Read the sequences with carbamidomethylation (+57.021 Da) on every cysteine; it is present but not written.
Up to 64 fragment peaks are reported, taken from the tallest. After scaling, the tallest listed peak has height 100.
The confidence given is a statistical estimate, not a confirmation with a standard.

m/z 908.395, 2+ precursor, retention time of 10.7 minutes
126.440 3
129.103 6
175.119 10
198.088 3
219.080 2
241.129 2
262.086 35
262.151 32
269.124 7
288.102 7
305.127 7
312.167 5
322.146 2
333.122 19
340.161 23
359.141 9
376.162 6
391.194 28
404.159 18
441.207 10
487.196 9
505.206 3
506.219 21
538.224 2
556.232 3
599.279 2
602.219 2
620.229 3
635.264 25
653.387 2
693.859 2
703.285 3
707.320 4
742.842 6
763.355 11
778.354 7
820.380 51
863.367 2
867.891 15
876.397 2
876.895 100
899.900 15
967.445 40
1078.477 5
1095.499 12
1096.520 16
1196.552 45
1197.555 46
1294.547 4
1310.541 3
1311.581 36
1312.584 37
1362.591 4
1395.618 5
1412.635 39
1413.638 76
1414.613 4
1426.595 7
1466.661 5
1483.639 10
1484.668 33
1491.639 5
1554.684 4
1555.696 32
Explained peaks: 175.119 is y1, 262.151 is y2, 391.194 is y3, 506.219 is y4, 635.264 is y5, 763.355 is y6, 820.380 is y7, 967.445 is y8, 1095.499 is y9, 1196.552 is y10, 1311.581 is y11, 1412.635 is y12, 1554.684 is y14, 262.086 is b3, 333.122 is b4, 404.159 is b5, 505.206 is b6, 620.229 is b7, 1078.477 is y9-NH3, 1294.547 is y11-NH3, 1395.618 is y12-NH3, 198.088 is b3-CH4SO, 269.124 is b4-CH4SO, 340.161 is b5-CH4SO, 441.207 is b6-CH4SO, 487.196 is b6-H2O, 556.232 is b7-CH4SO, 602.219 is b7-H2O, 305.127 is a4, 376.162 is a5, 876.397 is precursor-CH4SO++, 219.080 is int(M(+15.99)A), 1197.555 is y10 M+1, 1312.584 is y11 M+1
Ranking: {"GGM(+15.99)AATDTQFGKEDESR": "confident"}
PTMs: oxidation on M3
Elemental formula: C72H114N22O31S
Calculated mass: 1814.7741 Da
Share of listed intensity explained: 61%
Bond coverage: 14 of 16
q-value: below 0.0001
From protein: Oxidoreductase (SMACR_07984, A0A8S8ZMN3)
Residues: 280-296

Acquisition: Sampled organism(s): Sordaria macrospora. The sample: strain: R19027 (wild type); genotype: wild type; genome: PRJNA391581; material: mycelium; time: 7 days; medium: BMM liquid medium; method: trypsin digestion, pH 8. The proteins had been digested by trypsin.